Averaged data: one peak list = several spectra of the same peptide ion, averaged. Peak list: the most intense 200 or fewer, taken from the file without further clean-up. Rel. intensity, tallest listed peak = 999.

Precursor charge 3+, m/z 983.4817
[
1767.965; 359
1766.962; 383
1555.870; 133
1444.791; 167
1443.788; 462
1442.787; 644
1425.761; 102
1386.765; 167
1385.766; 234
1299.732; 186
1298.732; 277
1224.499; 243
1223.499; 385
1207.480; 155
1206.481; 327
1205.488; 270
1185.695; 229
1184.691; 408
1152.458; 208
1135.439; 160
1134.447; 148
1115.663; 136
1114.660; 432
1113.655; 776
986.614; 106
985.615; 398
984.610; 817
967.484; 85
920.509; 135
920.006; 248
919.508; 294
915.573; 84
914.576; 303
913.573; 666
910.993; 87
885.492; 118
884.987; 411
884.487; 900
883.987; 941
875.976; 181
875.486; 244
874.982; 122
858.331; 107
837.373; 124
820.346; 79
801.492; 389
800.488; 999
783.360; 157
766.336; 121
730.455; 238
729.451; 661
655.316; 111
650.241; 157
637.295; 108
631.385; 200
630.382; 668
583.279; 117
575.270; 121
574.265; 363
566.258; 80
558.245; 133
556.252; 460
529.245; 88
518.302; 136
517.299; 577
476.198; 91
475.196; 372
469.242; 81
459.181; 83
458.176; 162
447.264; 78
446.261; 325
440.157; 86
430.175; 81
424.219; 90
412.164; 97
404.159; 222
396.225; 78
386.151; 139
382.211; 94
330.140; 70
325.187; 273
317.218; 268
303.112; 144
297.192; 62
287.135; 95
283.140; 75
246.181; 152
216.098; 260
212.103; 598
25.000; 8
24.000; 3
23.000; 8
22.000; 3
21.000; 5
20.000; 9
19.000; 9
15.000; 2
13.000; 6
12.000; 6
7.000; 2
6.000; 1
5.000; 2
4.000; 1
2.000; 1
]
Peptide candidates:
- M(ox)NTAVGDEGGYAPNLGSNAEALAVIAEAVK (prob. 99%)
Molecular formula: C125H202N34O46S | Monoisotopic mass: 2947.4233 Da | Share of listed intensity explained: 69% | Protein: Enolase (eno, P0A6P9) | Position in protein: 202-231 | Order not fixed by the main ion series: M1-Y11, P13-N14, E20-A21, V29-K30
Interpreted peaks:
m/z 246.181: y2
m/z 317.218: y3
m/z 446.261: y4
m/z 517.299: y5
m/z 630.382: y6
m/z 729.451: y7
m/z 800.488: y8
m/z 913.573: y9
m/z 1113.655: y11
m/z 1184.691: y12
m/z 1298.732: y13
m/z 1385.766: y14
m/z 1442.787: y15
m/z 1555.870: y16
m/z 1766.962: y18
m/z 883.987: y18²⁺
m/z 919.508: y19²⁺
m/z 1425.761: y15-NH3
m/z 874.982: y18-H2O²⁺
m/z 910.993: y19-NH3²⁺
m/z 469.242: b5-CH4SO
m/z 212.103: int(PN)
m/z 216.098: int(NT)
m/z 283.140: int(APN)
m/z 287.135: int(NTA)
m/z 325.187: int(PNL)
m/z 330.140: int(GSNA)
m/z 382.211: int(PNLG)
m/z 396.225: int(APNL)
m/z 583.279: int(PNLGSN)
m/z 447.264: y4 isotope
m/z 518.302: y5 isotope
m/z 631.385: y6 isotope
m/z 730.455: y7 isotope
m/z 801.492: y8 isotope
m/z 875.486: y18-H2O²⁺ isotope
m/z 875.976: y18-H2O²⁺ 2nd isotope
m/z 884.487: y18²⁺ isotope
m/z 884.987: y18²⁺ 2nd isotope
m/z 885.492: y18²⁺ 3rd isotope
m/z 914.576: y9 isotope
m/z 915.573: y9 2nd isotope
m/z 920.006: y19²⁺ isotope
m/z 920.509: y19²⁺ 2nd isotope
m/z 1114.660: y11 isotope
m/z 1115.663: y11 2nd isotope
m/z 1185.695: y12 isotope
m/z 1299.732: y13 isotope
m/z 1386.765: y14 isotope
m/z 1443.788: y15 isotope
m/z 1444.791: y15 2nd isotope
m/z 1767.965: y18 isotope

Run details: Organism of origin: Escherichia coli. Fragmentation | HCD.